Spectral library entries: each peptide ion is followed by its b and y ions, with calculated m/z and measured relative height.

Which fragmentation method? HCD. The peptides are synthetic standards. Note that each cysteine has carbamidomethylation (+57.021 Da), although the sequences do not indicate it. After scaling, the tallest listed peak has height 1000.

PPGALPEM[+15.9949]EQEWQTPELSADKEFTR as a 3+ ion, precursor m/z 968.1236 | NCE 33
#1 175.119 156 y1
#2 323.171 127 b4
#3 423.235 110 y3
#4 436.255 556 b5
#5 477.238 45 y8++
#6 533.780 66 y9++
#7 552.278 56 y4
#8 646.828 436 y11++
#9 662.351 128 b7
#10 680.373 377 y5
#11 697.352 163 y12++
#12 795.400 125 y6
#13 809.386 118 b8
#14 866.437 97 y7
#15 938.429 135 b9
#16 953.469 395 y8
#17 1066.553 286 y9
#18 1195.530 438 b11
#19 1292.648 1000 y11
#20 1393.696 292 y12
#21 1521.754 92 y13

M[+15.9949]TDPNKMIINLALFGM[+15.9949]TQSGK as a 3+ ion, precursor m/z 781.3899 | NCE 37
#1 147.113 572 y1
#2 204.134 282 y2
#3 249.090 924 b2
#4 291.166 816 y3
#5 364.117 443 b3
#6 419.225 419 y4
#7 474.220 338 b8++
#8 520.273 859 y5
#9 587.783 414 b10++
#10 698.369 229 y13++
#11 703.308 340 b6
#12 724.329 605 y7
#13 834.348 823 b7
#14 871.398 900 y8
#15 947.432 1000 b8
#16 984.482 572 y9
#17 1055.519 303 y10
#18 1060.517 403 b9
#19 1174.559 570 b10

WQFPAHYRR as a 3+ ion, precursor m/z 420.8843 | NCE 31
#1 175.119 460 y1
#2 315.145 66 b2
#3 316.175 108 y4++
#4 331.220 22 y2
#5 351.693 79 y5++
#6 400.220 979 y6++
#7 473.754 1000 y7++
#8 494.283 39 y3
#9 537.783 469 y8++
#10 631.342 41 y4
#11 702.379 39 y5
#12 799.432 102 y6

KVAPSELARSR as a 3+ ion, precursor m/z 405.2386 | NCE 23
#1 175.119 8 y1
#2 228.171 33 b2
#3 299.208 16 b3
#4 301.690 46 y5++
#5 409.728 8 y7++
#6 458.254 239 y8++
#7 493.773 1000 y9++
#8 520.298 5 b10++
#9 543.307 927 y10++
#10 612.335 14 b6

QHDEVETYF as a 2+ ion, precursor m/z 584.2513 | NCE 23
#1 166.086 1000 y1
#2 329.150 573 y2
#3 420.180 151 b7++
#4 430.197 93 y3
#5 501.712 120 b8++
#6 609.263 132 b5
#7 738.305 304 b6
#8 839.353 988 b7
#9 1002.416 755 b8

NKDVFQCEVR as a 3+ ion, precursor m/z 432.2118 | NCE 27
#1 175.119 165 y1
#2 243.145 83 b2
#3 274.187 327 y2
#4 282.134 64 y4++
#5 302.658 26 b5++
#6 346.163 36 y5++
#7 358.172 124 b3
#8 366.687 29 b6++
#9 403.230 316 y3
#10 419.697 21 y6++
#11 446.703 13 b7++
#12 457.241 583 b4
#13 563.261 1000 y4
#14 590.793 32 y9++
#15 604.309 208 b5
#16 691.319 309 y5
#17 732.367 30 b6
#18 838.388 19 y6
#19 937.456 10 y7

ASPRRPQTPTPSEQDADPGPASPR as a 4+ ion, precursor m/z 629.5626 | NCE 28
#1 159.076 12 b2
#2 175.119 11 y1
#3 264.150 181 y5++
#4 272.172 52 y2
#5 292.661 21 y6++
#6 341.188 1000 y7++
#7 359.204 38 y3
#8 398.701 84 y8++
#9 430.241 23 y4
#10 447.749 14 b8++
#11 511.930 13 b14+++
#12 527.294 191 y5
#13 546.799 359 b10++
#14 550.273 112 b15+++
#15 555.762 14 y11++
#16 573.952 19 b16+++
#17 584.315 207 y6
#18 612.294 14 b17+++
#19 620.284 30 y12++
#20 638.841 310 b12++
#21 681.368 890 y7
#22 703.363 499 b13++
#23 719.682 28 b21+++
#24 767.392 218 b14++
#25 796.395 127 y8
#26 824.906 299 b15++
#27 860.424 143 b16++
#28 867.432 66 y9
#29 917.938 891 b17++
#30 982.459 29 y10
#31 994.975 46 b19++

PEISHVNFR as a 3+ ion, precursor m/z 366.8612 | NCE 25
#1 175.119 96 y1
#2 227.103 225 b2
#3 268.153 58 y4++
#4 282.642 445 b5++
#5 322.187 152 y2
#6 332.177 65 b6++
#7 336.682 560 y5++
#8 340.187 62 b3
#9 380.198 815 y6++
#10 389.198 48 b7++
#11 427.219 78 b4
#12 436.230 1000 y3
#13 436.741 608 y7++
#14 462.732 10 b8++
#15 501.262 797 y8++
#16 535.299 717 y4
#17 564.278 226 b5
#18 672.358 119 y5
#19 759.390 260 y6
#20 872.474 5 y7